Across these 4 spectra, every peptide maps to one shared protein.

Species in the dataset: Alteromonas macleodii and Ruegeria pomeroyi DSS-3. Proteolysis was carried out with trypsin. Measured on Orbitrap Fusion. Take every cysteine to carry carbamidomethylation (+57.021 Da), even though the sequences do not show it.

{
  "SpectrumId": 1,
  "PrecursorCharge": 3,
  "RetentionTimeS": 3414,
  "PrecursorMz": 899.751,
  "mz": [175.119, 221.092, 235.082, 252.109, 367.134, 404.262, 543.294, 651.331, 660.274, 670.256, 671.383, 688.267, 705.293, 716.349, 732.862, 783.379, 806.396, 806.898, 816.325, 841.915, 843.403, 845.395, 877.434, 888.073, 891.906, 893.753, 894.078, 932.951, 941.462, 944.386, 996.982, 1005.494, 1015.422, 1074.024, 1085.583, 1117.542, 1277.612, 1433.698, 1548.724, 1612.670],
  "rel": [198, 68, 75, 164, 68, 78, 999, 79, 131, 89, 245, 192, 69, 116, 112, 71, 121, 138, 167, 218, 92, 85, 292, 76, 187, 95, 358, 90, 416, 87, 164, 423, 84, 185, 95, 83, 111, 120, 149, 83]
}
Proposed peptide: YGENSHQQAAFYTDGSNRPGVATAR, very strong
Labelled peaks: y1 (175.119); b2 (221.092); y11++ (543.294); y13++ (651.331); a6 (660.274); b6-H2O (670.256); y7 (671.383); b6 (688.267); y14++ (732.862); y22+++ (783.379); y15++ (806.396); y15++ 13C (806.898); b7 (816.325); y16++ (841.915); y24+++ (845.395); y17++ (877.434); precursor-H2O+++ (893.753); precursor-NH3+++ (894.078); y18-NH3++ (932.951); y18++ (941.462); b8 (944.386); y19-NH3++ (996.982); y19++ (1005.494); b9 (1015.422); y20++ (1074.024); y11 (1085.583); y21++ (1117.542); b14 (1612.670)
Probable second peptide in the scan: NHDGVNEEWISDKTR [z=2] - b2 (252.109); b3 (367.134); y3 (404.262); y10 (1277.612); y12 (1433.698); y13 (1548.724)

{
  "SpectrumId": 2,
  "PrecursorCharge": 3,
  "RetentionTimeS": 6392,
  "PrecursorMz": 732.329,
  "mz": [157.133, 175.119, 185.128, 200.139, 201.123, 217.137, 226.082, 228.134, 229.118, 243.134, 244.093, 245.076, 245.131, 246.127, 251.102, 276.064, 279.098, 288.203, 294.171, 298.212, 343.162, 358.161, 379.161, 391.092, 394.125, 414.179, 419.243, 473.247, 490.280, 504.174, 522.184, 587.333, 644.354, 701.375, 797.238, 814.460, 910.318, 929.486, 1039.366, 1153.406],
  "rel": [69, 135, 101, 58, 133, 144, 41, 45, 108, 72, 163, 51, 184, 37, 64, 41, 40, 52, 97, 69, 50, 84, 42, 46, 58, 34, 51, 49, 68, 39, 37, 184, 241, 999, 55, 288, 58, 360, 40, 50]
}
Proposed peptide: GADYDDCIENIDIGGPAMIR, very strong
Labelled peaks: y1 (175.119); internal-NI-CO (200.139); internal-ID-CO (201.123); internal-MI-CO (217.137); b3-H2O (226.082); internal-NI (228.134); internal-ID (229.118); internal-IE (243.134); b3 (244.093); internal-MI (245.131); internal-DY-CO (251.102); internal-DC (276.064); internal-DY (279.098); y2 (288.203); y5++ (294.171); internal-NID (343.162); internal-DDC (391.092); internal-DYD (394.125); y3 (419.243); y4 (490.280); b5-H2O (504.174); b5 (522.184); y5 (587.333); y6 (644.354); y7 (701.375); b7 (797.238); y8 (814.460); b8 (910.318); y9 (929.486); b9 (1039.366); b10 (1153.406)

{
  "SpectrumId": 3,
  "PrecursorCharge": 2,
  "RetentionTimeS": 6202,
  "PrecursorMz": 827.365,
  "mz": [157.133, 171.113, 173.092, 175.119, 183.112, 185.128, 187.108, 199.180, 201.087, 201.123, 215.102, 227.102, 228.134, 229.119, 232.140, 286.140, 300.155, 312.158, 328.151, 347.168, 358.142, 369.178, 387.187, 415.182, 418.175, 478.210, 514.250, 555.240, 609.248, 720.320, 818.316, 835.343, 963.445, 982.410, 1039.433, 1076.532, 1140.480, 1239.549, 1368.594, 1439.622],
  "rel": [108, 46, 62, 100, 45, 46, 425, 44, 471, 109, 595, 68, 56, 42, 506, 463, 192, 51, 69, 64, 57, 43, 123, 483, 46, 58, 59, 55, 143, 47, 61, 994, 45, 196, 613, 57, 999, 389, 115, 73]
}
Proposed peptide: DVAEVTGFPEMMDGR, very strong
Labelled peaks: internal-VA (171.113); internal-AE-CO (173.092); y1 (175.119); internal-VT-H2O (183.112); a2 (187.108); internal-AE (201.087); internal-VT (201.123); b2 (215.102); internal-PE (227.102); internal-EV (229.119); y2 (232.140); b3 (286.140); internal-VAE (300.155); y3 (347.168); internal-PEM (358.142); a4 (387.187); b4 (415.182); y7++ (418.175); y4 (478.210); b5 (514.250); y5 (609.248); y13++ (720.320); y7-NH3 (818.316); y7 (835.343); y8 (982.410); y9 (1039.433); y10 (1140.480); y11 (1239.549); y12 (1368.594); y13 (1439.622)

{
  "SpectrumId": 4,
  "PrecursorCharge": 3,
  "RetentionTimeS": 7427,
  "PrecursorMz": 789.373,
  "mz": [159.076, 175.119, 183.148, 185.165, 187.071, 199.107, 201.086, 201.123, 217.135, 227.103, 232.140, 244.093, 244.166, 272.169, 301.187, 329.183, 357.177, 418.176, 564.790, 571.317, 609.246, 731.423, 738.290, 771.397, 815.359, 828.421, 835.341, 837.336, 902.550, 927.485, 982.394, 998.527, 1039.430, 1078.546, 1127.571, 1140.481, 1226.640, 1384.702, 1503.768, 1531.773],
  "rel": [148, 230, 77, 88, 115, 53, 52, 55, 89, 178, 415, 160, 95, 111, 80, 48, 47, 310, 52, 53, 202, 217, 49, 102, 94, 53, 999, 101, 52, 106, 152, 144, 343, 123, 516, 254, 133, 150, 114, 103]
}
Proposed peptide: DAGLTVRDVAEVTGFPEMMDGR, very strong
Labelled peaks: a2 (159.076); y1 (175.119); b2 (187.071); internal-PE-CO (199.107); internal-AE (201.086); internal-TV (201.123); internal-PE (227.103); y2 (232.140); b3 (244.093); a4 (329.183); b4 (357.177); y7++ (418.176); y5 (609.246); y6 (738.290); b8 (828.421); y7 (835.341); b9 (927.485); b10 (998.527); y9 (1039.430); b11 (1127.571); y10 (1140.481); b12 (1226.640); b14 (1384.702); b15 (1531.773)

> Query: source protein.
Bifunctional purine biosynthesis protein PurH (purH, Q5LN38, Ruegeria pomeroyi).

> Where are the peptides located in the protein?
DAGLTVRDVAEVTGFPEMMDGR (46-67), DVAEVTGFPEMMDGR (53-67), GADYDDCIENIDIGGPAMIR (117-136), YGENSHQQAAFYTDGSNRPGVATAR (219-243).

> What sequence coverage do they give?
13% of the sequence (67 out of 529 residues).